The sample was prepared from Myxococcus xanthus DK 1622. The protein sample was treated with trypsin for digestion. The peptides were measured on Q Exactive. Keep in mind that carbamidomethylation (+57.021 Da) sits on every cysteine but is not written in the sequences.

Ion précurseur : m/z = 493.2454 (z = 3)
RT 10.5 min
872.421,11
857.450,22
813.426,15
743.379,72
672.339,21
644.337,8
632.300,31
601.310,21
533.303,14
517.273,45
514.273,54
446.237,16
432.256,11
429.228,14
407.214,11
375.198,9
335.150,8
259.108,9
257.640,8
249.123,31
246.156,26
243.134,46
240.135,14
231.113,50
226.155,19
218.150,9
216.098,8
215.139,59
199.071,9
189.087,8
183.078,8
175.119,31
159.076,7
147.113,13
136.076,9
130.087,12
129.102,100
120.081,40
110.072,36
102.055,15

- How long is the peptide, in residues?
  13 amino acid residues.

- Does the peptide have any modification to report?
  Yes, it is modified: deamidation on N8.

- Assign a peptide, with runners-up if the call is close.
  EFSEKPKN[+0.9840]AAEAR
How sure: very strong
Close rivals: none

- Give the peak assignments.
  102.055 → a1
120.081 → imm F
175.119 → y1
226.155 → internal-KP
246.156 → y2
249.123 → a2
259.108 → b2-H2O
375.198 → y3
429.228 → y8 2+
446.237 → y4
517.273 → y5
601.310 → y11 2+
632.300 → y6
857.450 → y8

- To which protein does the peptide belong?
  Choloylglycine hydrolase family protein (MXAN_5407, Q1D1B9), residues 254 to 266.

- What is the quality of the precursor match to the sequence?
  Referenced to the computed m/z of 493.2476, the error is -4.4 ppm.